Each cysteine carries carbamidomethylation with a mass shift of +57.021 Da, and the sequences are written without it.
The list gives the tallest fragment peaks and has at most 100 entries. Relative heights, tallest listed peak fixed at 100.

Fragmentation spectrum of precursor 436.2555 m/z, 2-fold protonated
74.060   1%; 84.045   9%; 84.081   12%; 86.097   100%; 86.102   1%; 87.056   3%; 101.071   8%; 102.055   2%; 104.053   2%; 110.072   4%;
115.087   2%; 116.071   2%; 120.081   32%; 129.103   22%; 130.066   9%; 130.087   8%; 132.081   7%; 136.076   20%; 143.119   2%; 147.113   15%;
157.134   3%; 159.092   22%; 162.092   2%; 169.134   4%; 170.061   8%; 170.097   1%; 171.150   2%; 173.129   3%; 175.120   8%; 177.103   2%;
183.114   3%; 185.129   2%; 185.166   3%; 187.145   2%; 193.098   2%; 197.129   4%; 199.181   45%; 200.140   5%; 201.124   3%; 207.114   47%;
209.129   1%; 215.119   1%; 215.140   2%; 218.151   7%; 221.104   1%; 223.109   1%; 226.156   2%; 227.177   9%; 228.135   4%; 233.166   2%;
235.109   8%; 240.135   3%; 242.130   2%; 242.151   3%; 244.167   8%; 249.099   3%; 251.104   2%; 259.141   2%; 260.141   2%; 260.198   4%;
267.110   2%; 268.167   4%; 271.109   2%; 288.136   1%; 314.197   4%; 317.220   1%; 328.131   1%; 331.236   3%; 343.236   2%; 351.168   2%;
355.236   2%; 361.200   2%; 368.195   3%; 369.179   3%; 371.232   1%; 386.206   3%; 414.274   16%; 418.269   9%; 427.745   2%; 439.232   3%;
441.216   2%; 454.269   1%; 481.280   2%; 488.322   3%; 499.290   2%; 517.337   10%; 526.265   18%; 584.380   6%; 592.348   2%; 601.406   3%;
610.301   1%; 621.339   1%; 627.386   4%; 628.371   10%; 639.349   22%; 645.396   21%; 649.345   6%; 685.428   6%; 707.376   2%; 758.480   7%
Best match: WTGIPVAK, probability 0.99
Modifications: none | Monoisotopic mass: 870.4963 Da | Precursor error: +0.1 ppm | Backbone bonds with an ion: 6 of 7 | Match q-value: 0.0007 | Precursor neutral mass: 870.496 Da | Stretches of unproven order: G3-I4
Fragment ions: imm. L/I 86.097 | imm. W 159.092 | y1-H2O 129.103 | y4 414.274 | y1 147.113 | imm. K-NH3 84.081 | y1-NH3 130.087 | y2 218.151 | y6 584.380 | y7 685.428 | y2-H2O 200.140 | internal GIP 268.167 | y2-NH3 201.124 | a2 260.141 | parent-NH3^2+ 427.745 | y3 317.220 | imm. T 74.060 | b2 288.136

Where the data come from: Sample details: organism: mouse cecal microbiota; treatment: 100% U-13C glucose labelling; medium: deoxygenated M9 medium with 0.3 g/L sodium thioglycolate; setting: anaerobic incubation. Proteins were proteolysed with trypsin. Fragmentation: HCD; instrument: Orbitrap Fusion Lumos.